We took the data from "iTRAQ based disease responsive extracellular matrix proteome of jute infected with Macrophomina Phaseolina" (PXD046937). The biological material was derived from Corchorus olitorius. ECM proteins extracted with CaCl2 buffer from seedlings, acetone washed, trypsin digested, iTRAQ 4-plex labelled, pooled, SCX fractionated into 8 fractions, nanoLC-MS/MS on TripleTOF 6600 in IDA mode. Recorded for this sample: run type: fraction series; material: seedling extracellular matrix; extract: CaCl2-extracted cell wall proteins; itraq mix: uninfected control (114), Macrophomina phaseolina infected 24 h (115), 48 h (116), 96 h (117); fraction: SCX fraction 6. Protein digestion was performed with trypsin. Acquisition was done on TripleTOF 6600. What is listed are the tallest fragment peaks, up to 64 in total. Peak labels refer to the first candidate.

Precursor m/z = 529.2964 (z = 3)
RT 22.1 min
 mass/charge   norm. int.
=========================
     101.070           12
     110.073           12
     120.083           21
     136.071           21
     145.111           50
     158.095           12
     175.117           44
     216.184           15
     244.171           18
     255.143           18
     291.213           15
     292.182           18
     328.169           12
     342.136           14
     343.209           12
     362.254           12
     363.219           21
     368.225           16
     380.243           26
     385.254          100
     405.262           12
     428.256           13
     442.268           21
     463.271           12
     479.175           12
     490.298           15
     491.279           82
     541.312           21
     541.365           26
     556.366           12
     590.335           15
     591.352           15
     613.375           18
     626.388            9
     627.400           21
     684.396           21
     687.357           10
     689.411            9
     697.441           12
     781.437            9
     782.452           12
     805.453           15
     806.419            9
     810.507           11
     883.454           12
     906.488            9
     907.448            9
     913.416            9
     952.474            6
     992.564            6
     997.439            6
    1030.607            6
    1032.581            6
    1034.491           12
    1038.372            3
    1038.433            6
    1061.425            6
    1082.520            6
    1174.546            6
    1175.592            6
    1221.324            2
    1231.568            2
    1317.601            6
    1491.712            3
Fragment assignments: y(3) (385.25); b(3) (491.28); whole tag (145.11); y(1) (175.12); immonium F (120.08); b(2) (363.22); y(6) (684.40); y(5) (613.38); b(1) (292.18); y(3)-NH3 (368.23); b(4) (590.34); b(6) (805.45); immonium Q (101.07); y(1)-NH3 (158.10); a(3) (463.27); y(7) (781.44)
Candidate: (itraq4)-FAQVTNPAIDPLR (99%)
Chemical formula: C69[13C]3H116N19[15N]O20
Calculated mass: 1584.8746 Da
Precursor error: -4.5 ppm
Cleavages seen: 9 of 12
Source protein: glutamate synthase (ferredoxin) (COLO4_36598, A0A1R3G7J0)
Location: 611-623
Neutral mass: 1584.867 Da